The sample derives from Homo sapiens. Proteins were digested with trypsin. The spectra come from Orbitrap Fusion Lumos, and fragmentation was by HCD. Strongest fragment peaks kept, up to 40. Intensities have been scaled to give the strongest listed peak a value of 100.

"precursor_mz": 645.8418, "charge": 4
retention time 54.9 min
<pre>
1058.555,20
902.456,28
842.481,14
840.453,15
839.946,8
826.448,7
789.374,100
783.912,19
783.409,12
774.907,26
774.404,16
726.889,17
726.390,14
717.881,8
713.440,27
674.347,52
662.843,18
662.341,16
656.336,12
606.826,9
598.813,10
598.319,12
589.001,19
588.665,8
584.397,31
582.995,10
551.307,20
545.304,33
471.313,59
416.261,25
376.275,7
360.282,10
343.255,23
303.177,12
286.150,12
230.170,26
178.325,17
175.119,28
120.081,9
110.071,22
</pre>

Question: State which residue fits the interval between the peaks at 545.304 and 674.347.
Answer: Gap of 129.043 observed, consistent with residue mass 129.043 for glutamate (E).

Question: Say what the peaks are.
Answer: imm(H) 110.071; y1 175.119; intact tag 230.170; y2-NH3 286.150; y2 303.177; y3 416.261; y4 545.304; y5-H2O 656.336; y5 674.347; b10-NH3++ 717.881; b10++ 726.390; b10++ 13C 726.889; b11-H2O++ 774.404; b11-H2O++ 13C 774.907; b11++ 783.409; b11++ 13C 783.912; y6 789.374; b12++ 839.946; b12++ 13C 840.453; y7 902.456

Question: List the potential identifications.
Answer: LQLEETDHQK(tmt)NLLDEELQR 99%

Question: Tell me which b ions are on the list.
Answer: b10, b11 and b12.

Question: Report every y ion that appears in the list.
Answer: y1, y2, y3, y4, y5, y6 and y7.

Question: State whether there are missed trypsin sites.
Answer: 1; cleavage was missed after K10.